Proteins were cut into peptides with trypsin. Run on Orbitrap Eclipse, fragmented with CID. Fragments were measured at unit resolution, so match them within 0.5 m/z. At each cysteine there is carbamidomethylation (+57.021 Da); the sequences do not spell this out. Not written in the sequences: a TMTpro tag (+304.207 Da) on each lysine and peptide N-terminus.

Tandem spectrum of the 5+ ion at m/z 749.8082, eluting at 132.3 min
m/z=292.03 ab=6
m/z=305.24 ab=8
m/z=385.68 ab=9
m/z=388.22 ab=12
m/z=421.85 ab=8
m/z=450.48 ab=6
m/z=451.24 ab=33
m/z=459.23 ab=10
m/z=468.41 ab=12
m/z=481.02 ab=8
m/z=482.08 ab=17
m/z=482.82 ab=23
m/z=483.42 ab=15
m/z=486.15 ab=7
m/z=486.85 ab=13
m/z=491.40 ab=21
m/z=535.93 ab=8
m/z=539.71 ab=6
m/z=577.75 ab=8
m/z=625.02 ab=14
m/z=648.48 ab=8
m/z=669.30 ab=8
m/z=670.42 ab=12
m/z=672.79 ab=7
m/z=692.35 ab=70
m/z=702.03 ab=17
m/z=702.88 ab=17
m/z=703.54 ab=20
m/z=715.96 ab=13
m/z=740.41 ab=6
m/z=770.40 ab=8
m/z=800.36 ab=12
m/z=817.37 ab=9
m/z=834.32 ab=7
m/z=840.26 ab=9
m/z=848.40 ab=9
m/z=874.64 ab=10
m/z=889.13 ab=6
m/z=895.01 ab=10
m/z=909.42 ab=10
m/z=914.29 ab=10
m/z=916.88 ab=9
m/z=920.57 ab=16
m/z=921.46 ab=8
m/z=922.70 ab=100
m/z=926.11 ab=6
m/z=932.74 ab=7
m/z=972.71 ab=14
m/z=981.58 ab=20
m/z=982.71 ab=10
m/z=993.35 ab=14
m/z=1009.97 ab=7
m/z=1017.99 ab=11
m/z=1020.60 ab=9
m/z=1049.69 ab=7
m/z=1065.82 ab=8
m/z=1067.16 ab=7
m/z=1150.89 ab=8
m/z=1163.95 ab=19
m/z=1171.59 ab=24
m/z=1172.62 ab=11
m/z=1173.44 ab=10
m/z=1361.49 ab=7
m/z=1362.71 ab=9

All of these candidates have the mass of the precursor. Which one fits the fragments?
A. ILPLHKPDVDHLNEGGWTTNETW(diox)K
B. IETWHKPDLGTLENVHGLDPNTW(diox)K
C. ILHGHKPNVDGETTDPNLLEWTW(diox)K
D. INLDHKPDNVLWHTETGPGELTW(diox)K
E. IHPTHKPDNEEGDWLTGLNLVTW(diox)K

Answer: B (IETWHKPDLGTLENVHGLDPNTW(diox)K). How many b and y ions does each candidate match? 8 for A, 16 for B, 8 for C, 4 for D and 10 for E.

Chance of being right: 0.90
Fragment assignments:
mz,ion
385.68,y3^2
451.24,y1
491.40,y5^2
648.48,b3
669.30,y2
770.40,y3
834.32,b4
981.58,y5
982.71,y5 isotope
1067.16,y22^3
1171.59,y18^2 or b15^2